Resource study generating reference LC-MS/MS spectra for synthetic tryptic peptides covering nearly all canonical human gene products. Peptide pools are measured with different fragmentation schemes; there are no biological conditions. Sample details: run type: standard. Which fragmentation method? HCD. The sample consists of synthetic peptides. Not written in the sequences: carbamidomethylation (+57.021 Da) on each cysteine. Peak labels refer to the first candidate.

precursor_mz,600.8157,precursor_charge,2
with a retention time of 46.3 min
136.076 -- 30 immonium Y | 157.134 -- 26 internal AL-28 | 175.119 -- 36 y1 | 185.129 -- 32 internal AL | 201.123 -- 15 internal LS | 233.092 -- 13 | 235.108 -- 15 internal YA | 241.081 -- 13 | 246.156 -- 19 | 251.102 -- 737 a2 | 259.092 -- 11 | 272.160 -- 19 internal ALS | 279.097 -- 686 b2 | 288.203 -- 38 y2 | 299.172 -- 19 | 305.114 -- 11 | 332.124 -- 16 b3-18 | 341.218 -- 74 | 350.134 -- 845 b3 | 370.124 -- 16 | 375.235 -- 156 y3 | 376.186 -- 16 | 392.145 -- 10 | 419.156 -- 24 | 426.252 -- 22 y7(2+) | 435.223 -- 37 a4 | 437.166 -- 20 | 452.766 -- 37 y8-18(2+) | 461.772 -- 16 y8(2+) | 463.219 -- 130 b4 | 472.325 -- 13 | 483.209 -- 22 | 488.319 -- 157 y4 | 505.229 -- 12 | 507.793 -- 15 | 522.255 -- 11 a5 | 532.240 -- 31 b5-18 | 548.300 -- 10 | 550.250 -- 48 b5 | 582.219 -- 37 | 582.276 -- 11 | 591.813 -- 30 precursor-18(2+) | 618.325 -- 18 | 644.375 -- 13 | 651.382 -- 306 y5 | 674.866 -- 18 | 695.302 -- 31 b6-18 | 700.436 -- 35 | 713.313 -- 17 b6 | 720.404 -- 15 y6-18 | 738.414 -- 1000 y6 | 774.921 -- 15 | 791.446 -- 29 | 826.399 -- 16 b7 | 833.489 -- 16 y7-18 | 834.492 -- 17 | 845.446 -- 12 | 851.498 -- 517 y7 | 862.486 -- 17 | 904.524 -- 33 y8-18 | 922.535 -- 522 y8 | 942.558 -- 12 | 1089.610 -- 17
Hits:
1. DYALSYLSLR | near certain
Modifications: none; Formula: C55H85N13O17; Monoisotopic mass: 1199.6186 Da; Mass error: -1.5 ppm; Explained intensity: 91%